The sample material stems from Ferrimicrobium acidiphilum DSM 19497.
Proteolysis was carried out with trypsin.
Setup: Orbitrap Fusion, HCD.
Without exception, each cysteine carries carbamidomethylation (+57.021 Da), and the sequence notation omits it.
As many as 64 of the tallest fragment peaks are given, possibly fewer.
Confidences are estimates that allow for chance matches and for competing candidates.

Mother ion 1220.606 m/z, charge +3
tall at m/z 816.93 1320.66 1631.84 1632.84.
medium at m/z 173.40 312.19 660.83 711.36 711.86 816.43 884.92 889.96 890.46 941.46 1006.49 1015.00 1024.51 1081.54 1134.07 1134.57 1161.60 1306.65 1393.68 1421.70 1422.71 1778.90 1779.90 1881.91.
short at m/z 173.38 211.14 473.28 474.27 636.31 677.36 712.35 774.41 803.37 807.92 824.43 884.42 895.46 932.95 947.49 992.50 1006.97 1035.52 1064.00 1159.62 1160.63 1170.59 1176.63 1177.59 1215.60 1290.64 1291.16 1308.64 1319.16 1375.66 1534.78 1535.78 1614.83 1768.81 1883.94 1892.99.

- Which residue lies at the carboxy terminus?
  Arginine, written R.

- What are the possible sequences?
  VKGGTAYFAEGPGASPN(deam)YIFPLTPSTNFSVDNLAR [95%]

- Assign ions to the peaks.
  473.28 y4 | 774.41 y7 | 1035.52 y9 | 1320.66 y12 | 660.83 y12^2 | 1421.70 y13 | 711.36 y13^2 | 1534.78 y14 | 1631.84 y15 | 816.43 y15^2 | 1778.90 y16 | 889.96 y16^2 | 1134.07 y20^2 | 1177.59 y21^2 | 677.36 b7 | 824.43 b8 | 895.46 b9 | 1024.51 b10 | 1081.54 b11 | 1306.65 b14 | 1393.68 b15 | 803.37 b17^2 | 1768.81 b18 | 884.92 b18^2 | 1881.91 b19 | 941.46 b19^2 | 1015.00 b20^2 | 1170.59 b23^2 | 1614.83 y15-NH3 | 807.92 y15-NH3^2 | 211.14 b2-NH3 | 1006.49 b10-H2O | 1375.66 b15-H2O | 932.95 b19-NH3^2 | 312.19 internal PLT | 636.31 internal PN(deam)YIF | 711.86 y13^2 isotope | 816.93 y15^2 isotope | 1134.57 y20^2 isotope | 1422.71 y13 isotope | 1535.78 y14 isotope | 1632.84 y15 isotope | 1779.90 y16 isotope

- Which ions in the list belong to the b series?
  b7, b8, b9, b10, b11, b14, b15, b17, b18, b19, b20 and b23.